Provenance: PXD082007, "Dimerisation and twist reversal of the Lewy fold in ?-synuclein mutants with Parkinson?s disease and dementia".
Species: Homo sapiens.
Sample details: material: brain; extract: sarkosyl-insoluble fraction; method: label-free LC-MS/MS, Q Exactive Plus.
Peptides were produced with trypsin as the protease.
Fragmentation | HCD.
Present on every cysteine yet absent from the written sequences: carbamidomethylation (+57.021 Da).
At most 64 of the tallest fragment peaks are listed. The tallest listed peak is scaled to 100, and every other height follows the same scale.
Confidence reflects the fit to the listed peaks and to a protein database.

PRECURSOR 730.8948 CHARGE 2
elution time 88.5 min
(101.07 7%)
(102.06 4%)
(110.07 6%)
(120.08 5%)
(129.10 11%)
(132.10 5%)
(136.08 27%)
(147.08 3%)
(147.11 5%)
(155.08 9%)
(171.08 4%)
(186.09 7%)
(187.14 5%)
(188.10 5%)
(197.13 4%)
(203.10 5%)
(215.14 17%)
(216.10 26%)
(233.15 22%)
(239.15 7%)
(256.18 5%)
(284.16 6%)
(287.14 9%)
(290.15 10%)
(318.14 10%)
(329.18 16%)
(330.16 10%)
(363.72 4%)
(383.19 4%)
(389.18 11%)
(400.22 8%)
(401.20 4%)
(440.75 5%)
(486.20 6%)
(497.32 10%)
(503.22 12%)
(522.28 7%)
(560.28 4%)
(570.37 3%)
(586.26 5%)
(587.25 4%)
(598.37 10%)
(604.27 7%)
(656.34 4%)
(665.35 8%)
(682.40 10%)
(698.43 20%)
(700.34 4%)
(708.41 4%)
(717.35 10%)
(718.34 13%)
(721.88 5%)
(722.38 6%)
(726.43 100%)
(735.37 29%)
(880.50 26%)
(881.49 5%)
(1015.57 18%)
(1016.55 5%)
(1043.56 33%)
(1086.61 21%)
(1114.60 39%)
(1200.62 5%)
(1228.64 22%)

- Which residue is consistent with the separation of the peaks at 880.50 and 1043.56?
  The interval measures 163.06 and matches tyrosine (Y), residue mass 163.06.

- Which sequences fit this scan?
  VRIQTQPGYANTL
Confidence in the match: near certain, 99%
Not ruled out: n/a

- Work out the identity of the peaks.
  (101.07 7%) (immonium Q)
(102.06 4%) (none)
(110.07 6%) (none)
(120.08 5%) (none)
(129.10 11%) (none)
(132.10 5%) (y_1+)
(136.08 27%) (immonium Y)
(147.08 3%) (none)
(147.11 5%) (none)
(155.08 9%) (internal PG)
(171.08 4%) (none)
(186.09 7%) (internal AN)
(187.14 5%) (none)
(188.10 5%) (internal NT-CO)
(197.13 4%) (none)
(203.10 5%) (none)
(215.14 17%) (y_2-H2O+)
(216.10 26%) (internal NT)
(233.15 22%) (y_2+)
(239.15 7%) (b_2-NH3+)
(256.18 5%) (b_2+)
(284.16 6%) (none)
(287.14 9%) (internal ANT)
(290.15 10%) (none)
(318.14 10%) (internal PGY)
(329.18 16%) (y_3-H2O+)
(330.16 10%) (y_3-NH3+)
(363.72 4%) (b_6++)
(383.19 4%) (none)
(389.18 11%) (internal PGYA)
(400.22 8%) (y_4-H2O+)
(401.20 4%) (y_4-NH3+)
(440.75 5%) (b_8++)
(486.20 6%) (none)
(497.32 10%) (b_4+)
(503.22 12%) (internal PGYAN)
(522.28 7%) (b_9++)
(560.28 4%) (none)
(570.37 3%) (a_5+)
(586.26 5%) (none)
(587.25 4%) (none)
(598.37 10%) (b_5+)
(604.27 7%) (internal PGYANT)
(656.34 4%) (b_12-H2O++)
(665.35 8%) (b_12++)
(682.40 10%) (none)
(698.43 20%) (a_6+)
(700.34 4%) (none)
(708.41 4%) (none)
(717.35 10%) (y_7-H2O+)
(718.34 13%) (y_7-NH3+)
(721.88 5%) (none)
(722.38 6%) (precursor-NH3++)
(726.43 100%) (b_6+)
(735.37 29%) (y_7+)
(880.50 26%) (b_8+)
(881.49 5%) (none)
(1015.57 18%) (a_9+)
(1016.55 5%) (none)
(1043.56 33%) (b_9+)
(1086.61 21%) (a_10+)
(1114.60 39%) (b_10+)
(1200.62 5%) (none)
(1228.64 22%) (b_11+)